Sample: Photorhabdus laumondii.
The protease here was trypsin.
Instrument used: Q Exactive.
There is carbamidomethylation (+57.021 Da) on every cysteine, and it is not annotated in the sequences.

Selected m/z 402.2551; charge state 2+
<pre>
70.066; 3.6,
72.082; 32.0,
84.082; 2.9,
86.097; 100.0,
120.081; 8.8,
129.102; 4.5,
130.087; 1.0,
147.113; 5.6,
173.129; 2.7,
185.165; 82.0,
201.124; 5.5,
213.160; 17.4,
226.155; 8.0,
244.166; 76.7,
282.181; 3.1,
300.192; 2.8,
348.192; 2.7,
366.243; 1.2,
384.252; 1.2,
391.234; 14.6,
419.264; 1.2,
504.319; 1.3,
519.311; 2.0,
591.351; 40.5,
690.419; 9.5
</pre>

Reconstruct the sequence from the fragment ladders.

Taking the precursor at m/z 402.2551 with its charge of 2+, we get a neutral mass of 802.496 Da.

For the y series, read from the C-terminus and start from water plus a proton (19.018):
y1 147.113: +128.095 = K
y2 244.166: +97.053 = P
y3 391.234: +147.068 = F
y4 504.319: +113.085 = L/I
y5 591.351: +87.032 = S
y6 690.419: +99.068 = V
End of the y ladder to MH+: 113.08 = L/I

b ions: N-terminus first, starting mass one proton (1.007):
b2 213.160: +212.153 = perhaps L/I + V (order unknown)
b3 300.192: +87.032 = S

The spectrum matches LVSLFPK, whose calculated mass is 802.495 Da. Telling L from I takes more than these masses.

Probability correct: 99%
Assigned peaks: 70.066 (imm. P), 72.082 (imm. V), 84.082 (imm. K-NH3), 86.097 (imm. L/I), 120.081 (imm. F), 129.102 (y1-H2O), 130.087 (y1-NH3), 147.113 (y1), 173.129 (internal SL-CO), 185.165 (a2), 201.124 (internal SL), 213.160 (b2), 226.155 (y2-H2O), 244.166 (y2), 282.181 (b3-H2O), 300.192 (b3), 348.192 (internal SLF), 391.234 (y3), 504.319 (y4), 591.351 (y5), 690.419 (y6)